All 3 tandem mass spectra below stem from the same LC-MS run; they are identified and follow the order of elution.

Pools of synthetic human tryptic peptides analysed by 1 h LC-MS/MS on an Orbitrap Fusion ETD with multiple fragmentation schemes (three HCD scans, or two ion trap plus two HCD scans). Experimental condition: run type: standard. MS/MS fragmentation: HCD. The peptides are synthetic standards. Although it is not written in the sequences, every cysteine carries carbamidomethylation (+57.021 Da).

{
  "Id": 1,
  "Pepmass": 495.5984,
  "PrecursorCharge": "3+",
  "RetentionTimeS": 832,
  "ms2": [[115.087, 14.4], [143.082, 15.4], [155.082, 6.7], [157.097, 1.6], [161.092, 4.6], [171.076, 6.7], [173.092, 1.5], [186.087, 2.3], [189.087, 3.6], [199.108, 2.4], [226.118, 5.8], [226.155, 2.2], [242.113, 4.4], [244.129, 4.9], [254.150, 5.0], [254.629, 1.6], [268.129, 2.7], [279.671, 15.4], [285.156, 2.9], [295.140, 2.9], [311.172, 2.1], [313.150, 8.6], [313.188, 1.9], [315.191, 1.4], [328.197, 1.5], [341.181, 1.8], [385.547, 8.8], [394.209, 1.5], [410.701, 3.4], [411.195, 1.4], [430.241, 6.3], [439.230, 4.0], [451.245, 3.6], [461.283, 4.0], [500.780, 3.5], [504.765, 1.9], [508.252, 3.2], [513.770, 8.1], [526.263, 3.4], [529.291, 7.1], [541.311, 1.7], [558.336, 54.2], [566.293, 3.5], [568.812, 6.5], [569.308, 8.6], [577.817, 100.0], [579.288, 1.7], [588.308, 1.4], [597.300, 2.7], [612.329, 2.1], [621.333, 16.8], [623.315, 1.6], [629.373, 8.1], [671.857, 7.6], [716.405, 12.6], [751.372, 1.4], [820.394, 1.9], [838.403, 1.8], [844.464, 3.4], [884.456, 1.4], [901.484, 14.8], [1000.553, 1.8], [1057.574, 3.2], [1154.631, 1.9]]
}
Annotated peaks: 115.087 is a2, 143.082 is b2, 155.082 is internal PG, 157.097 is internal GV, 161.092 is internal TS-CO, 171.076 is internal TS-H2O, 173.092 is internal AT, 186.087 is internal GQ, 189.087 is internal TS, 226.118 is b3-H2O, 242.113 is internal SPG, 244.129 is b3, 254.150 is internal PGV, 279.671 is y5++, 285.156 is internal VGQ, 311.172 is internal PGVG, 313.150 is b4-H2O, 315.191 is y6++, 341.181 is internal SPGV, 439.230 is internal PGVGQ, 451.245 is y9++, 461.283 is y4, 500.780 is y10++, 526.263 is internal PGVGQS, 529.291 is y11++, 541.311 is y5-NH3, 558.336 is y5, 566.293 is b7-H2O, 568.812 is y12-H2O++, 569.308 is y12-NH3++, 577.817 is y12++, 612.329 is y13-H2O++, 621.333 is y13++, 623.315 is b8-H2O, 629.373 is y6, 671.857 is y14++, 716.405 is y7, 751.372 is b9-H2O, 838.403 is b10-H2O, 844.464 is y8, 884.456 is y9-NH3, 901.484 is y9, 1000.553 is y10, 1057.574 is y11, 1154.631 is y12
Sequence: AATSPGVGQSAPGTRK
Reliability: 99%
Modified residues: none
Formula: C61H105N21O22
Cleavages seen: 11 of 15

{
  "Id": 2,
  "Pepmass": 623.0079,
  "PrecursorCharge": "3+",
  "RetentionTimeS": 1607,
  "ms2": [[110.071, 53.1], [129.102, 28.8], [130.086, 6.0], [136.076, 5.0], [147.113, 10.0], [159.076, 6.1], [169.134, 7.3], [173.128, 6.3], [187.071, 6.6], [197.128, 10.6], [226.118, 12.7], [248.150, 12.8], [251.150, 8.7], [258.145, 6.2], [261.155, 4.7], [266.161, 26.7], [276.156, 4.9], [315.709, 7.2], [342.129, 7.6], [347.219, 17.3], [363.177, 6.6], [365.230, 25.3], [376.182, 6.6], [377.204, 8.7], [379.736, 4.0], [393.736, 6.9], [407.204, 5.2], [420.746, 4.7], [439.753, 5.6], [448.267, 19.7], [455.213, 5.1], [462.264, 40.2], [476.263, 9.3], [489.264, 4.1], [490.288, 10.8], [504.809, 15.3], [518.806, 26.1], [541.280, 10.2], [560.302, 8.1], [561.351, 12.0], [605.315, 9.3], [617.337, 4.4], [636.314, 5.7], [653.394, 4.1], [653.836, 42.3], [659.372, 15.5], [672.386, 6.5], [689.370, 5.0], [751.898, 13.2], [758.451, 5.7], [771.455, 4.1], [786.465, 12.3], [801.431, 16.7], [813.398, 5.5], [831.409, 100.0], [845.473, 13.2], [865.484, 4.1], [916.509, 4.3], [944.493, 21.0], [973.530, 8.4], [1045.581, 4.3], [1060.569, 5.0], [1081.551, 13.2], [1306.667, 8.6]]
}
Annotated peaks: 110.071 is imm(H), 129.102 is y1-H2O, 130.086 is y1-NH3, 147.113 is y1, 169.134 is internal VP-CO, 197.128 is internal VP, 226.118 is internal PQ, 248.150 is b2-H2O, 251.150 is internal HL, 258.145 is y2-H2O, 266.161 is b2, 276.156 is y2, 342.129 is internal PED, 347.219 is b3-H2O, 363.177 is internal PQH, 365.230 is b3, 377.204 is y3, 393.736 is b7++, 407.204 is y7-H2O++, 455.213 is internal LPED, 462.264 is b8++, 476.263 is internal PQHL, 490.288 is y4, 518.806 is b9++, 541.280 is y9++, 561.351 is b5, 605.315 is y5, 617.337 is precursor-NH3+++, 653.836 is y11++, 672.386 is internal PVPQHL, 689.370 is b12++, 751.898 is y13++, 786.465 is b7, 801.431 is y14++, 813.398 is y7-H2O, 831.409 is y7, 865.484 is y15++, 944.493 is y8, 1081.551 is y9, 1306.667 is y11
Sequence: HKVPVPQHLPEDLTEK
Reliability: 99%
Modified residues: none
Formula: C84H135N23O25
Cleavages seen: 12 of 15

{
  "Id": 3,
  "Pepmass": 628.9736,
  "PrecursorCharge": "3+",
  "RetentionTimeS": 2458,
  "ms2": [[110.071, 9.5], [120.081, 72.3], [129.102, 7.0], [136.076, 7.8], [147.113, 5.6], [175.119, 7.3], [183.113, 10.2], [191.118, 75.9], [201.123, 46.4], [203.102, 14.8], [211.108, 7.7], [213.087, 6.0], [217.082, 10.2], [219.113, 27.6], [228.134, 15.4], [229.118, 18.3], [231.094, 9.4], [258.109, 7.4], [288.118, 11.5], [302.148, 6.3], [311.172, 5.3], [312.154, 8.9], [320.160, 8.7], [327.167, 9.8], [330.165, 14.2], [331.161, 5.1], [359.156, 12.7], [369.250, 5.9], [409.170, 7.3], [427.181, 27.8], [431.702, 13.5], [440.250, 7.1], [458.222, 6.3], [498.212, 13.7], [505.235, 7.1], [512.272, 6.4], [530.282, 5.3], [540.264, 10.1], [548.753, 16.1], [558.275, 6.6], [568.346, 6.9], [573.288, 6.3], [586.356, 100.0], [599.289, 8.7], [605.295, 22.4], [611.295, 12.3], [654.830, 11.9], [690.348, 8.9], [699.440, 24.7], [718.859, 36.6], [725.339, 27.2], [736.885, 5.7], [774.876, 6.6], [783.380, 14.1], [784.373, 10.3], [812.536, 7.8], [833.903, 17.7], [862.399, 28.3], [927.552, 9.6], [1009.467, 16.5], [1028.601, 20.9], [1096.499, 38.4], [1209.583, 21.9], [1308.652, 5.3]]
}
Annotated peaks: 110.071 is imm(H), 120.081 is imm(F), 136.076 is imm(Y), 175.119 is y1, 183.113 is internal LS-H2O, 191.118 is a2, 201.123 is internal LS, 219.113 is b2, 228.134 is internal NI, 258.109 is internal EGA, 288.118 is internal TEG, 302.148 is b3-H2O, 320.160 is b3, 359.156 is internal TEGA, 431.702 is y6++, 498.212 is y3, 505.235 is y7++, 548.753 is y8++, 605.295 is y9++, 611.295 is y4, 654.830 is y10++, 690.348 is y11++, 718.859 is y12++, 725.339 is y5, 783.380 is y13++, 833.903 is y14++, 862.399 is y6, 1009.467 is y7, 1096.499 is y8, 1209.583 is y9, 1308.652 is y10
Sequence: AFTEGAVLSFHNICYR
Reliability: 99%
Modified residues: only the fixed ones
Formula: C85H125N23O24S
Cleavages seen: 13 of 15